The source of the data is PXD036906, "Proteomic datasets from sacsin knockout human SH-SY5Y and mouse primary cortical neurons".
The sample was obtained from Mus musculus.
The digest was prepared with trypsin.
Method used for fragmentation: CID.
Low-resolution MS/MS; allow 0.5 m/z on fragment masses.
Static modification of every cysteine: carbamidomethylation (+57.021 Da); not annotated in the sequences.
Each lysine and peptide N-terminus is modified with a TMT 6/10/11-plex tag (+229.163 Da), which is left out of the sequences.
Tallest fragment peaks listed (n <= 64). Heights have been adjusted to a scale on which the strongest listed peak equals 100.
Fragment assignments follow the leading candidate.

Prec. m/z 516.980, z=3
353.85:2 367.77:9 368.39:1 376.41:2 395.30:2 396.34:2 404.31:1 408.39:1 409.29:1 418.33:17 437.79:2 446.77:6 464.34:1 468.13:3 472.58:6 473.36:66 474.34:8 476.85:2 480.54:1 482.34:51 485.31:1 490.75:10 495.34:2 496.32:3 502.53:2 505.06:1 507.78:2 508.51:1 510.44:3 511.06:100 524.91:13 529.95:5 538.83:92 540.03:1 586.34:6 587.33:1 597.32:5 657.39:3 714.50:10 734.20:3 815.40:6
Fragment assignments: 473.36: y2 +PK, 586.34: y3 +I, 657.39: y4 +A, 714.50: y5 +G, 815.40: y6 +T, 597.32: b5, 734.20: b6 +H, 367.77: b6^2+, 418.33: b7^2+ +T, 446.77: b8^2+ +G, 482.34: b9^2+ +A, 538.83: b10^2+ +I, 437.79: b8-H2O^2+, 511.06: precursor-H2O^3+, 474.34: y2 13C, 587.33: y3 13C
Top candidate: AAPGAHTGAIPK (almost certain)
Mods: only the fixed ones | Formula: C64[13C]8H119N17[15N]2O18 | Matched intensity: 85% | Bonds covered: 6 of 11 | Protein: Armadillo repeat-containing X-linked protein 2 (Armcx2, Q6A058) | Residues: 410-421 | Organism: Mus musculus | Precursor neutral mass: 1547.918 Da | Stretches of unproven order: A1-A5, P11-K12